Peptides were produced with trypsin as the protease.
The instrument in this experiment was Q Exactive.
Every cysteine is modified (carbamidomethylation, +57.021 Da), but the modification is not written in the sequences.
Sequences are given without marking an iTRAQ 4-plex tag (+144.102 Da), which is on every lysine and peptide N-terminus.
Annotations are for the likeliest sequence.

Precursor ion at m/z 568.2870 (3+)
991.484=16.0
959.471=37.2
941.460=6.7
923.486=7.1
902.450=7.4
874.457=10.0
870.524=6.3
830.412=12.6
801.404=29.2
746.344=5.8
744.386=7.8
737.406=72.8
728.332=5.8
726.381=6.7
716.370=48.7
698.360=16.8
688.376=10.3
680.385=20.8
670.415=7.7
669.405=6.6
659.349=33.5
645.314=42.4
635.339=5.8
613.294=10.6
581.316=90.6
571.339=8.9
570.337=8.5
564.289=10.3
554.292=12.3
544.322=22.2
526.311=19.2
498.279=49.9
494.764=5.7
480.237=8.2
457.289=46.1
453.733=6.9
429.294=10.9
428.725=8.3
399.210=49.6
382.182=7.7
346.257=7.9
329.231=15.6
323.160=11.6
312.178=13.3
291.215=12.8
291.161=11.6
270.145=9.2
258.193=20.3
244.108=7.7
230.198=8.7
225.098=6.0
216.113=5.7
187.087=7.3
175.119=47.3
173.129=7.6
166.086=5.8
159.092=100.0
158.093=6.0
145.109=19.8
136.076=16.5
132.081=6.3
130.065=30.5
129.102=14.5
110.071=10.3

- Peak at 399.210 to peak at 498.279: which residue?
  The interval measures 99.069 and matches valine (V), residue mass 99.068.

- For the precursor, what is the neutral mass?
  Subtract 1.00728 from the m/z and multiply the result by 3: 1701.839 Da.

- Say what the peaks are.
  immonium H = 110.071, whole tag = 145.109, y1-NH3 = 158.093, immonium W = 159.092, y1 = 175.119, int(GW-CO) = 216.113, int(SH) = 225.098, a1 = 230.198, int(GW) = 244.108, b1 = 258.193, y5-CH4SO^2 = 291.161, y2 = 312.178, y5^2 = 323.160, b2 = 329.231, y3-NH3 = 382.182, y3 = 399.210, a3 = 429.294, b3 = 457.289, y4 = 498.279, b4-H2O = 526.311, b4 = 544.322, y5-CH4SO = 581.316, y5 = 645.314, b5 = 659.349, y6-CH4SO = 680.385, a6 = 688.376, b6-H2O = 698.360, b6 = 716.370, y7-CH4SO = 737.406, y6 = 744.386, y7 = 801.404, a7 = 874.457, b7 = 902.450, y8-CH4SO = 923.486, b8-H2O = 941.460, b8 = 959.471

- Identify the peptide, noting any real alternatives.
  LAQSN(deam)GWGVM(ox)VSHR (prob. 99%)

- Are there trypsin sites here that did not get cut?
  It has none.

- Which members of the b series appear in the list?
  b1, b2, b3, b4, b5, b6, b7 and b8.

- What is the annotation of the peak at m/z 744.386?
  Peak m/z 744.386 -> y6: the last 6 residues (VMVSHR), charge 1+.